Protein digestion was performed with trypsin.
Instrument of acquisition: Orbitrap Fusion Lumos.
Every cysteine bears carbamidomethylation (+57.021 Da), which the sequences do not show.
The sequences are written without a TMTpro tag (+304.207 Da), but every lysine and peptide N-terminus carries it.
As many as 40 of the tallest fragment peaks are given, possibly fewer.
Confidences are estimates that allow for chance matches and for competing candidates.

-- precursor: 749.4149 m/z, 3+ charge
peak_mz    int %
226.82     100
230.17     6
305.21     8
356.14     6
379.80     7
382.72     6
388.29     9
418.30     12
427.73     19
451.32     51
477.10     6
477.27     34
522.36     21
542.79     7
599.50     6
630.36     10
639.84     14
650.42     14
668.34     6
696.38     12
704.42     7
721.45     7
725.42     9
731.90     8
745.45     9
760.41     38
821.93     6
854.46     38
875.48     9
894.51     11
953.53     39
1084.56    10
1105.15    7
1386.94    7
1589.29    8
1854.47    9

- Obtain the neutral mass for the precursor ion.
  The value is 2245.223 Da, the product of (m/z − 1.00728) and 3.

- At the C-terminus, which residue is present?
  That is lysine (K).

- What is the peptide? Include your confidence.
  SVSFEVMEQALAQAK
Confidence in the match: confident, 99%

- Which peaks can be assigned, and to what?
  m/z 451.32: y1
m/z 953.53: b6
m/z 854.46: b5
m/z 522.36: y2
m/z 650.42: y3
m/z 1084.56: b7
m/z 725.42: b4
m/z 305.21: intact tag
m/z 721.45: y4
m/z 704.42: y4-NH3

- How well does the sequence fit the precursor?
  Compared with the calculated m/z (749.4164), the error amounts to -2.0 ppm.